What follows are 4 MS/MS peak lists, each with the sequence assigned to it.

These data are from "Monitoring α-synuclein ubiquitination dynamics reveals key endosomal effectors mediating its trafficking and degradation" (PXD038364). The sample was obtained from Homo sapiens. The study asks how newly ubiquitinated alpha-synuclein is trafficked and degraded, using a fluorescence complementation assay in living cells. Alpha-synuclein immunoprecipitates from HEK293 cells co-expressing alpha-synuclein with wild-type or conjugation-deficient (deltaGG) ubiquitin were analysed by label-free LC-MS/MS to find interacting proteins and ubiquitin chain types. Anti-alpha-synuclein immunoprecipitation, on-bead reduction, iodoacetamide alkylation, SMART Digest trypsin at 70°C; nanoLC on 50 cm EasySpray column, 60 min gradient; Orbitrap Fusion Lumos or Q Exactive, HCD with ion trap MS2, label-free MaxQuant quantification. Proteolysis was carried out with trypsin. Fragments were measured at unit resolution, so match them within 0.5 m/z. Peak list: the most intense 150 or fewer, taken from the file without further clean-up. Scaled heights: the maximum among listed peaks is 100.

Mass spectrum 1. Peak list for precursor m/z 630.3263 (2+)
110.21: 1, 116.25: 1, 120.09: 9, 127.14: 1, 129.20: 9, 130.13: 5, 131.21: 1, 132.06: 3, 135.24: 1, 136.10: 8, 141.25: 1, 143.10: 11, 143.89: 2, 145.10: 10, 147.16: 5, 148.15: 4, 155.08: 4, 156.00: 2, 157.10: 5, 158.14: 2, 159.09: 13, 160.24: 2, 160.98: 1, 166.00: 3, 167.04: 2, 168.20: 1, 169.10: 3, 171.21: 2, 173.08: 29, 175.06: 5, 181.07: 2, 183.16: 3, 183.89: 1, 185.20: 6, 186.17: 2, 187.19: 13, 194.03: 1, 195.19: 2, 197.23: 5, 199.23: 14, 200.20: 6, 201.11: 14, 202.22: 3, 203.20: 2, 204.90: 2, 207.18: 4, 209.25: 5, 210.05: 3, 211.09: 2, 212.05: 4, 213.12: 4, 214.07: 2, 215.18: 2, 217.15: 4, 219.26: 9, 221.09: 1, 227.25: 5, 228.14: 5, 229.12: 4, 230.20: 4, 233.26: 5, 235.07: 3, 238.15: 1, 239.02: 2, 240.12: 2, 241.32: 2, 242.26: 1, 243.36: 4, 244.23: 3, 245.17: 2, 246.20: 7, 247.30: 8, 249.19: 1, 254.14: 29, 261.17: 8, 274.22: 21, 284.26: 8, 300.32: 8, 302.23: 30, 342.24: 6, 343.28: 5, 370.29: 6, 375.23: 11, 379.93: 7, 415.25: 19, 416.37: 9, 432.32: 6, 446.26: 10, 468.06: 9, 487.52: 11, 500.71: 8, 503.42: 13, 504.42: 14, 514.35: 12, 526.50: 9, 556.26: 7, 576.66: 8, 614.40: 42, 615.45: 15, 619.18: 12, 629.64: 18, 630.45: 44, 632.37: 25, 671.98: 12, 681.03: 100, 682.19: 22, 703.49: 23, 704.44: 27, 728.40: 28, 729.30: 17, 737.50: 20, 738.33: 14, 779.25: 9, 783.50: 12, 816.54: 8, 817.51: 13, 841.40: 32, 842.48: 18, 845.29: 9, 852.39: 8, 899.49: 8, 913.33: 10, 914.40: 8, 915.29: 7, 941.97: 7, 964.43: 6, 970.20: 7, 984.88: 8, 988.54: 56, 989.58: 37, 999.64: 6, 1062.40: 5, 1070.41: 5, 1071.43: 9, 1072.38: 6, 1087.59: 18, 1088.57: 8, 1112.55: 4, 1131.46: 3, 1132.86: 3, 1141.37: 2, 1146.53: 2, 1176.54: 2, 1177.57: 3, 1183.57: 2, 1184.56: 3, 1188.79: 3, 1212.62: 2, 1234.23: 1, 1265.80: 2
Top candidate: ATVFLNPAAC[+125.0477]K
Confidence: 90%
Fragment annotation: 988.54 -> y8, 614.40 -> y5, 989.58 -> y8 M+1, 841.40 -> y7, 254.14 -> b3-H2O, 173.08 -> b2, 728.40 -> y6, 842.48 -> y7 M+1, 1087.59 -> y9, 729.30 -> y6 M+1, 615.45 -> y5 M+1, 514.35 -> b5-H2O, 375.23 -> y2, 446.26 -> y3, 145.10 -> a2, 120.09 -> imm(F), 129.20 -> y1-H2O, 1088.57 -> y9 M+1, 147.16 -> y1, 155.08 -> b2-H2O

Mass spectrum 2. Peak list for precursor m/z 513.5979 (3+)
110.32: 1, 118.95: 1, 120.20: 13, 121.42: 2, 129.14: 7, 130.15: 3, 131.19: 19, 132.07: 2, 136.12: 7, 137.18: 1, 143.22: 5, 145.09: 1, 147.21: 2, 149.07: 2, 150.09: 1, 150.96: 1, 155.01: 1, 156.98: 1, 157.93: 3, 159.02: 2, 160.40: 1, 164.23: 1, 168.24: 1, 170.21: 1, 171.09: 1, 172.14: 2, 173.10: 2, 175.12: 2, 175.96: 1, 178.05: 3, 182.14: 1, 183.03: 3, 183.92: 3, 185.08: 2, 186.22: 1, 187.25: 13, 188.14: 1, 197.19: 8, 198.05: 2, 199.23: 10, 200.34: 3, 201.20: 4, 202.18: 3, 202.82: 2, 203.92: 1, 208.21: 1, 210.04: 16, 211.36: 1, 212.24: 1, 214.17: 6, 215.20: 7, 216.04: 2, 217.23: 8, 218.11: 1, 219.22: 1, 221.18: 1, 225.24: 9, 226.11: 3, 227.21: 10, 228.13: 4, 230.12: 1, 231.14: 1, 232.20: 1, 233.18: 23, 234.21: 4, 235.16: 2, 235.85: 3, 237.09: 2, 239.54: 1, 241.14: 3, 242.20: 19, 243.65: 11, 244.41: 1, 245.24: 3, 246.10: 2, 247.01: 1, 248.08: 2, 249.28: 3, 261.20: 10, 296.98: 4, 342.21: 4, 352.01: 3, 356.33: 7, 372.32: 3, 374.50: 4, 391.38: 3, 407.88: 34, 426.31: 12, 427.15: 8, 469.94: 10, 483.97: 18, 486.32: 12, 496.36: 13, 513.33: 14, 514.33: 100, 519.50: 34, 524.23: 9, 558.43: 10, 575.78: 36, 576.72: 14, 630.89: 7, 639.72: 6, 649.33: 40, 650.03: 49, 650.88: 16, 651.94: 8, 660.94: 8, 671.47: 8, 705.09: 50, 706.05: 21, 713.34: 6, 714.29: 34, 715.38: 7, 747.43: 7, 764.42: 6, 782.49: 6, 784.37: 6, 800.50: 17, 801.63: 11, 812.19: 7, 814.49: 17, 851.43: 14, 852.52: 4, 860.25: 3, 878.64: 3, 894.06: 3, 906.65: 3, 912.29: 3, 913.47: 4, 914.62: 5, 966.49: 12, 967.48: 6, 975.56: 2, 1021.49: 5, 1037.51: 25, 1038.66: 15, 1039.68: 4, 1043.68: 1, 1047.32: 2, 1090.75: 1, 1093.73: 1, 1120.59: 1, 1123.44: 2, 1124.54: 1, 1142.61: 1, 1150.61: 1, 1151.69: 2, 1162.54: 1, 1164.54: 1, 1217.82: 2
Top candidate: LQFIADHC[+125.0477]PTLR
Confidence: 90%
Fragment annotation: 649.33 -> y10++, 575.78 -> y9++ or b9++, 714.29 -> y5, 519.50 -> y8++, 1037.51 -> y8, 242.20 -> b2, 483.97 -> y7++, 1038.66 -> y8 M+1, 851.43 -> y6, 120.20 -> imm(F), 426.31 -> y6++, 486.32 -> y4, 966.49 -> y7, 243.65 -> y4++, 715.38 -> y5 M+1, 713.34 -> y11++, 967.48 -> y7 M+1, 214.17 -> a2, 852.52 -> y6 M+1, 175.12 -> y1

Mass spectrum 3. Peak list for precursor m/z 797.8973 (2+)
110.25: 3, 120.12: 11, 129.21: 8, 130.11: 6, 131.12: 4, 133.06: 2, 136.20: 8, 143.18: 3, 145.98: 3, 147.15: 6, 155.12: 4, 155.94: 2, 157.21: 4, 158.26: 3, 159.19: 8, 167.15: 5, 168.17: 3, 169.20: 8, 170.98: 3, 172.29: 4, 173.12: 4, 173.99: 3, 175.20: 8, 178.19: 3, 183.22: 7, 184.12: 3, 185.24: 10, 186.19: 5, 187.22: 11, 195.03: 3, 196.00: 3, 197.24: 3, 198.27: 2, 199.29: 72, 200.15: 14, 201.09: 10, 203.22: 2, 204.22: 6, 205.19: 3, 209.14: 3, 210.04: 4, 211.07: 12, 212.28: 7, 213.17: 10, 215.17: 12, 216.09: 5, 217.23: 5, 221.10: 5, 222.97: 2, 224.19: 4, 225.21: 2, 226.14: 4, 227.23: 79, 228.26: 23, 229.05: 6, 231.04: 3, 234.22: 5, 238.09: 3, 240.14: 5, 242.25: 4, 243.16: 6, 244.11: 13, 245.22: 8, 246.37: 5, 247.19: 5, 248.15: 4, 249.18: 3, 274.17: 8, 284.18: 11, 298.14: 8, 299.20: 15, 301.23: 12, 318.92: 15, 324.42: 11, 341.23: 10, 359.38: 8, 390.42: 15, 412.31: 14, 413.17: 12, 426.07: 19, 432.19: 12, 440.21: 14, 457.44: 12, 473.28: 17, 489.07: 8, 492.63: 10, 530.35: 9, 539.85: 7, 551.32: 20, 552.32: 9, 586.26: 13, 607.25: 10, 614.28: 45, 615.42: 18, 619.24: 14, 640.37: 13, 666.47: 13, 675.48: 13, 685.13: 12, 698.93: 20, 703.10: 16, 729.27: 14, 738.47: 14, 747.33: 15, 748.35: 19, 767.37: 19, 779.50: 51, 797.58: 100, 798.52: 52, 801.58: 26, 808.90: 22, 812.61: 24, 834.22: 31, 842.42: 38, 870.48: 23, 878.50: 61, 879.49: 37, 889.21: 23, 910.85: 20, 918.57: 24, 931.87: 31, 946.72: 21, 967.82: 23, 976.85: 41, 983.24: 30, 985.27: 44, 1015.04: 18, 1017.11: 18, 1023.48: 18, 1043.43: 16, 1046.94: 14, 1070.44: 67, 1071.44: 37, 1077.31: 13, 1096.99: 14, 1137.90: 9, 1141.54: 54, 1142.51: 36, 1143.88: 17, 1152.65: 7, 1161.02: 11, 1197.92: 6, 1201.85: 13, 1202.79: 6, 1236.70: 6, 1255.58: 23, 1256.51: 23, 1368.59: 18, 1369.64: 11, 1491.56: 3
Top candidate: ILLNAC[+125.0477]C[+125.0477]PGWVR
Confidence: 90%
Fragment annotation: 227.23 -> b2, 199.29 -> a2, 1070.44 -> y7, 1141.54 -> y8, 614.28 -> y5, 842.42 -> y6, 1071.44 -> y7 M+1, 1142.51 -> y8 M+1, 1255.58 -> y9, 1256.51 -> y9 M+1, 1368.59 -> y10, 615.42 -> y5 M+1, 1369.64 -> y10 M+1, 175.20 -> y1, 159.19 -> imm(W), 274.17 -> y2, 157.21 -> y1-H2O, 209.14 -> b2-H2O

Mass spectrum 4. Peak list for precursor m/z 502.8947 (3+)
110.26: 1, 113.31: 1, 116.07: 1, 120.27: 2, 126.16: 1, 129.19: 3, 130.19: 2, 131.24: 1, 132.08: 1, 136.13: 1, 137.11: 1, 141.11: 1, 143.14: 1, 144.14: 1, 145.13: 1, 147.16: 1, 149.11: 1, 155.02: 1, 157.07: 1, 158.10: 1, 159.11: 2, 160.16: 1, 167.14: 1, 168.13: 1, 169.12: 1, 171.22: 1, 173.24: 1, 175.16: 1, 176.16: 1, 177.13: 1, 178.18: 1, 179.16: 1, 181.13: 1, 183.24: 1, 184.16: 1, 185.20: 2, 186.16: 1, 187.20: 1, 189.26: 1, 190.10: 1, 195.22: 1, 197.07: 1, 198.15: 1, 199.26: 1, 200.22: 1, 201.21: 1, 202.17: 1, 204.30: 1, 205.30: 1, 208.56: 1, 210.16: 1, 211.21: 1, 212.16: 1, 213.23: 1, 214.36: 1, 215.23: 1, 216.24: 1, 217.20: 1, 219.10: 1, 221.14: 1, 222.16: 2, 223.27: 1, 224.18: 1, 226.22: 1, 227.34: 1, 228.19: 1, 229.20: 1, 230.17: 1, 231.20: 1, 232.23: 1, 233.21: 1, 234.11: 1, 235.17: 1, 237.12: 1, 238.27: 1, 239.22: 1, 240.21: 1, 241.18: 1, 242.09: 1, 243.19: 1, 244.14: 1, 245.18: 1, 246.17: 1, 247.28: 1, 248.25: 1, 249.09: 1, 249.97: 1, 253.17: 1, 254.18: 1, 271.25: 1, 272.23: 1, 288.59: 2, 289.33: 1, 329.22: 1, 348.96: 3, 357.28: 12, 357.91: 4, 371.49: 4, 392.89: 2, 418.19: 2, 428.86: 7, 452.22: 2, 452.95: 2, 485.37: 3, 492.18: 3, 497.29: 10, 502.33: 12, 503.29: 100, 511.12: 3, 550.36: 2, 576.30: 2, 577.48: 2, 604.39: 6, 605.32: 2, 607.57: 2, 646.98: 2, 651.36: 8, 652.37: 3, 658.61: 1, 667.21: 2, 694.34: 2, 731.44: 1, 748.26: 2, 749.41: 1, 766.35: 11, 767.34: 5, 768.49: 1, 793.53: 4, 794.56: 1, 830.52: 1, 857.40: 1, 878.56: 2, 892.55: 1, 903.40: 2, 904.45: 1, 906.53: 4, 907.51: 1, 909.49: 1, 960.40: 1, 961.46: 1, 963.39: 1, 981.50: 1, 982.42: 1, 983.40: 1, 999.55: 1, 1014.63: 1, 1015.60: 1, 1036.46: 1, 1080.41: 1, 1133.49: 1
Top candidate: NRFWHDTC[+125.0477]FR
Confidence: 90%
Fragment annotation: 766.35 -> y5, 497.29 -> precursor-H2O+++, 651.36 -> y4, 428.86 -> b6++, 604.39 -> b4, 767.34 -> y5 M+1, 371.49 -> b5++, 652.37 -> y4 M+1, 550.36 -> y3, 452.22 -> y6++, 605.32 -> b4 M+1, 667.21 -> b9++, 159.11 -> imm(W), 418.19 -> b3, 903.40 -> y6, 120.27 -> imm(F), 136.13 -> b2++, 254.18 -> b2-NH3, 175.16 -> y1, 271.25 -> b2, 110.26 -> imm(H), 904.45 -> y6 M+1